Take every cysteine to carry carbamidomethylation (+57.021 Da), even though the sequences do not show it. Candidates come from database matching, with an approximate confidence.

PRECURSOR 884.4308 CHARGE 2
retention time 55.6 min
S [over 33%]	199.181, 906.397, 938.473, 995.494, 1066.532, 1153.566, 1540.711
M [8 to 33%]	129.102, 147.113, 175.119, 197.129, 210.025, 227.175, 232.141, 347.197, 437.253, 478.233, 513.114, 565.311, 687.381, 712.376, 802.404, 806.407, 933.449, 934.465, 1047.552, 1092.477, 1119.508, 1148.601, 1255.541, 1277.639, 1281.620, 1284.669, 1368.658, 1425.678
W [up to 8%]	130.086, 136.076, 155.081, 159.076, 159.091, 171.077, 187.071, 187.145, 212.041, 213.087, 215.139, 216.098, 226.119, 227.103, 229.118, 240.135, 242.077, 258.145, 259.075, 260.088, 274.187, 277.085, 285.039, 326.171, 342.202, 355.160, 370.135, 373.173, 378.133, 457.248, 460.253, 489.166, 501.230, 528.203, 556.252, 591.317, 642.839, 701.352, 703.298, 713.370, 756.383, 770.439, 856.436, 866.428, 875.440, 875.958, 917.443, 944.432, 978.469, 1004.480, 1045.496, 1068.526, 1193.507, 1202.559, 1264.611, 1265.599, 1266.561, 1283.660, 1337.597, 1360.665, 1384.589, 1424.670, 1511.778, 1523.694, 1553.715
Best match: LIDGSQSAGPEFQYVR picked at isotope +1
Chance of being right: 90%
Matched intensity: 49% | From protein: Collagen alpha-3(VI) chain (COL6A3, P12111) | Location: 1237-1252 | Order taken from the database: P10-E11
Identified fragments: 995.49 -> y8, 1153.57 -> y10, 1066.53 -> y9, 938.47 -> y7, 199.18 -> a2, 1540.71 -> y14, 175.12 -> y1, 1281.62 -> y11, 1425.68 -> y13, 712.38 -> y5, 227.18 -> b2, 437.25 -> y3, 1368.66 -> y12, 565.31 -> y4, 216.10 -> int SQ, 1264.61 -> y11-17, 136.08 -> Imm-Y, 342.20 -> b3, 1523.69 -> y14-17, 159.08 -> int SA, 274.19 -> y2, 355.16 -> int AGPE, 260.09 -> int DGS, 1202.56 -> b12, 227.10 -> int PE, 978.47 -> y8-17, 373.17 -> int IDGS, 242.08 -> int DGS-18, 701.35 -> b7, 229.12 -> int ID, 155.08 -> int GP, 226.12 -> int AGP

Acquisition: The analysed material came from Homo sapiens. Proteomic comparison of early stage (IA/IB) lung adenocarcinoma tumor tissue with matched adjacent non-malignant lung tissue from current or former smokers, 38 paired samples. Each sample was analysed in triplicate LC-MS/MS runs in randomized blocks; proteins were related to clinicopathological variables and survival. Precursor fragmentation: HCD.